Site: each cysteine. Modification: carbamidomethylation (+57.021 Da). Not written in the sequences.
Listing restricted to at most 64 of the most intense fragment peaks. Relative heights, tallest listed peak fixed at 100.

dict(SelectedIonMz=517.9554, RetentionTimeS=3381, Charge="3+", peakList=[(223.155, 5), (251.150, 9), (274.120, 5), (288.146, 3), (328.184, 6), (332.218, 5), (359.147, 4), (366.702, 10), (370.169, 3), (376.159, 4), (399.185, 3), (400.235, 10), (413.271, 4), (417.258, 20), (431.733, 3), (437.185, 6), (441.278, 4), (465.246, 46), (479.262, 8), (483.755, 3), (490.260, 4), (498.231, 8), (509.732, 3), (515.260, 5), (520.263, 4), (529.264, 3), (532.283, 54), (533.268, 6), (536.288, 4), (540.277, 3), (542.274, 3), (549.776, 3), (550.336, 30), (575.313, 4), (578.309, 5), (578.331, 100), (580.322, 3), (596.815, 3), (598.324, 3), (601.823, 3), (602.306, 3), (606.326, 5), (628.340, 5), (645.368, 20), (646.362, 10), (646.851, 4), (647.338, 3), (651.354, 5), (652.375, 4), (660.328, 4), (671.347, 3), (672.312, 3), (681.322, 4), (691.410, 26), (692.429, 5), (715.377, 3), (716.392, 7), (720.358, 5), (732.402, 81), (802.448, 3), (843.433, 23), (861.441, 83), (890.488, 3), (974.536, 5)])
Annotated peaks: [(417.258, "y3 +NKR"), (532.283, "y4 +D"), (645.368, "y5 +L"), (732.402, "y6 +S"), (366.702, "y6^2+"), (861.441, "y7 +E"), (974.536, "y8 +I"), (601.823, "y10^2+ +DL"), (651.354, "y11^2+ +V"), (251.150, "b2 +HI"), (465.246, "b4 +VD"), (578.331, "b5 +L"), (691.410, "b6 +I"), (400.235, "y3-NH3"), (515.260, "y4-NH3"), (628.340, "y5-NH3"), (715.377, "y6-NH3"), (843.433, "y7-H2O"), (479.262, "y8-NH3^2+"), (802.448, "b7-H2O"), (223.155, "a2"), (550.336, "a5")]
Match: HIVDLIESLDNKR
Match confidence: very strong, 99%
Chemical formula: C67H114N20O22
Mass error: +1.7 ppm
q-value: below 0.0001
Observed mass: 1550.844 Da
Order taken from the database: H1-I2, N11-R13

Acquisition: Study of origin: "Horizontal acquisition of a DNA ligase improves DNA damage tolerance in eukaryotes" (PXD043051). Sample species: Adineta vaga. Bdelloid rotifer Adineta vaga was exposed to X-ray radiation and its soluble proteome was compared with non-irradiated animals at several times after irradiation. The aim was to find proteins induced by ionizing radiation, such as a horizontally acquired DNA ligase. Conditions of this sample: material: whole animal soluble protein extract. Digestion: trypsin. Acquisition instrument: timsTOF Pro.